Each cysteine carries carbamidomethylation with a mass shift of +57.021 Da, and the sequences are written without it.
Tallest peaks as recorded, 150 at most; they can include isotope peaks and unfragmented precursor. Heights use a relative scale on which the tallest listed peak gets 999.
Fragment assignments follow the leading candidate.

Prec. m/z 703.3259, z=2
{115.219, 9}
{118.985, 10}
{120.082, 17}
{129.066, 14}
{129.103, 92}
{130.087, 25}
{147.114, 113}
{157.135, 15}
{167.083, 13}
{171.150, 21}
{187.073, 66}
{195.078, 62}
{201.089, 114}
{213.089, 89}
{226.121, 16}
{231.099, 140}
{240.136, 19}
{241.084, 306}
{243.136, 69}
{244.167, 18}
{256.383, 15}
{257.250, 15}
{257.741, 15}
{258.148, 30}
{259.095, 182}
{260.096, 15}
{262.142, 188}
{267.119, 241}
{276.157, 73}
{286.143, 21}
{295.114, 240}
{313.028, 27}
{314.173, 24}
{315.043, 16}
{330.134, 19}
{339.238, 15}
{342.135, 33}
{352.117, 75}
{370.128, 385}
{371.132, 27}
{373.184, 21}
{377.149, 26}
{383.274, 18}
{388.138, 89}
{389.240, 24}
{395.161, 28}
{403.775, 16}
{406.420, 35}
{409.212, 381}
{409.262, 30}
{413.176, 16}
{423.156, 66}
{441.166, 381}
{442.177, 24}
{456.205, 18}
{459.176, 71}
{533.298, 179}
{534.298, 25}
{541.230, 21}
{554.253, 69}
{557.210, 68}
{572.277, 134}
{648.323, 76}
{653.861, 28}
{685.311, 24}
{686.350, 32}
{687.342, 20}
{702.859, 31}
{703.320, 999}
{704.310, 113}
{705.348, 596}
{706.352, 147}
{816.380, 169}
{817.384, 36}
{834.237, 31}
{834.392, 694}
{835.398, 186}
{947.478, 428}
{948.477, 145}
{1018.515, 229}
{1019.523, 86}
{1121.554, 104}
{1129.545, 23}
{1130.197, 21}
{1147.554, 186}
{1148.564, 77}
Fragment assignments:
| m/z | ion |
|---|---|
| 147.11 | y1 |
| 276.16 | y2 |
| 389.24 | y3 |
| 533.30 | y5 |
| 648.32 | y6 |
| 705.35 | y7 |
| 834.39 | y8 |
| 947.48 | y9 |
| 1018.52 | y10 |
| 1147.55 | y11 |
| 259.10 | b2 |
| 388.14 | b3 |
| 459.18 | b4 |
| 129.10 | y1-H2O |
| 130.09 | y1-NH3 |
| 258.15 | y2-H2O |
| 687.34 | y7-H2O |
| 816.38 | y8-H2O |
| 1129.55 | y11-H2O |
| 241.08 | b2-H2O |
| 370.13 | b3-H2O |
| 441.17 | b4-H2O |
| 554.25 | b5-H2O |
| 231.10 | a2 |
| 187.07 | int EG |
| 201.09 | int EA |
| 243.14 | int LE |
| 314.17 | int EAL |
| 330.13 | int EEA |
| 260.10 | b2 13C |
| 371.13 | b3-H2O 13C |
| 534.30 | y5 13C |
| 706.35 | y7 13C |
| 817.38 | y8-H2O 13C |
| 835.40 | y8 13C |
| 948.48 | y9 13C |
| 1019.52 | y10 13C |
| 1148.56 | y11 13C |
Putative IDs:
1. EEEALEGDGSLEK	very high, 99%
Formula: C57H92N14O27 | Calculated mass: 1404.6256 Da | Error: +8.3 ppm | Explained intensity: 62% | Species: Homo sapiens | Precursor neutral mass: 1404.637 Da | Order not fixed by the main ion series: G9-S10

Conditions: Sample: Homo sapiens. Fragmentation was carried out by HCD.